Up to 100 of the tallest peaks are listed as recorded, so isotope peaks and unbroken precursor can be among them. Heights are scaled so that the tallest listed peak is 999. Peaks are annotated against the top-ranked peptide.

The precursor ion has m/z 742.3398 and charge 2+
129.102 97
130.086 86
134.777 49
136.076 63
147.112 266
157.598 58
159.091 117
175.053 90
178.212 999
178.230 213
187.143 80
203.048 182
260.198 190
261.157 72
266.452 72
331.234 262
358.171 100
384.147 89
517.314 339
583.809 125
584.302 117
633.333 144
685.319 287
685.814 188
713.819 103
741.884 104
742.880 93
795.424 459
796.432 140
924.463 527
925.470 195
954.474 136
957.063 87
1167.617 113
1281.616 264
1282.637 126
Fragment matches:
  147.112 y1
  260.198 y2
  331.234 y3
  517.314 y4
  795.424 y6
  924.463 y7
  583.809 y8++
  1281.616 y9
  203.048 b1
  129.102 y1-H2O
  130.086 y1-NH3
  175.053 a1
  358.171 int(DK[GG])
  159.091 immonium W
  796.432 y6 iso1
  925.470 y7 iso1
Best hit: [Acetyl]-C[Carbamidomethyl]DK[GG]EFMWALK (very high)
Calculated monoisotopic mass: 1482.6636 Da
Mass error: +1.0 ppm
Intensity explained: 52%
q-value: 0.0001
Protein: Myotrophin (MTPN, P58546)
Neutral mass: 1482.665 Da

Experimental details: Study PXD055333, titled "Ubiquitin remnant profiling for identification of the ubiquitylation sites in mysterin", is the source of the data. Sampled organism(s): Homo sapiens. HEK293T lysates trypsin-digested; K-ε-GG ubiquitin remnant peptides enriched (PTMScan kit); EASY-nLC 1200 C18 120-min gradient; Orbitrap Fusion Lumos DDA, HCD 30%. The proteins had been digested by trypsin. Fragment spectra were generated by HCD and measured on Orbitrap Fusion Lumos.